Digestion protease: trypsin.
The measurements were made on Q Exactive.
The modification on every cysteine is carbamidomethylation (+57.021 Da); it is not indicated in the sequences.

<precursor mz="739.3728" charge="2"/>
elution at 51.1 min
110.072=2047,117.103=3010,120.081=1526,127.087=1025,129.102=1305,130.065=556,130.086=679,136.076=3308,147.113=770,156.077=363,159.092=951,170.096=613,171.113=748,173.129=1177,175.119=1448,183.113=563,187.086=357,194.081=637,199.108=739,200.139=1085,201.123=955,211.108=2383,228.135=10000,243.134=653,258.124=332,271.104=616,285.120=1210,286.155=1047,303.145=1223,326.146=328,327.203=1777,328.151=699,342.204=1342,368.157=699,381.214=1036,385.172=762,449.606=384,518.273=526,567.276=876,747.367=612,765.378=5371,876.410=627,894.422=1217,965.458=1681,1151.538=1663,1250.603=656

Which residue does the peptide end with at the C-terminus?
Lysine (K).

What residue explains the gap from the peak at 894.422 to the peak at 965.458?
Subtraction gives 71.036, which matches the residue mass of alanine (A) (71.037).

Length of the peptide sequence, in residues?
Peptide length = 13 residues.

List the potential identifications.
  VQVWAQ[Deamidated]PTGESFK, probability 99%

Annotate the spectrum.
{"147.113": "y1", "381.214": "y3", "567.276": "y5", "765.378": "y7", "894.422": "y8", "965.458": "y9", "1151.538": "y10", "1250.603": "y11", "228.135": "b2", "327.203": "b3", "129.102": "y1-H2O", "130.086": "y1-NH3", "747.367": "y7-H2O", "876.410": "y8-H2O", "211.108": "b2-NH3", "200.139": "a2", "171.113": "internal PT-CO", "199.108": "internal PT", "258.124": "internal WA", "286.155": "internal VW", "328.151": "internal Q[Deamidated]PT", "385.172": "internal Q[Deamidated]PTG", "120.081": "imm. F", "159.092": "imm. W"}

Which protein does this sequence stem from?
Alpha-2-HS-glycoprotein (AHSG, A0A5F5Q0V8), residues 66 to 78.

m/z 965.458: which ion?
m/z 965.458 is labelled y9, which refers to the last 9 residues (AQPTGESFK), charge 1+.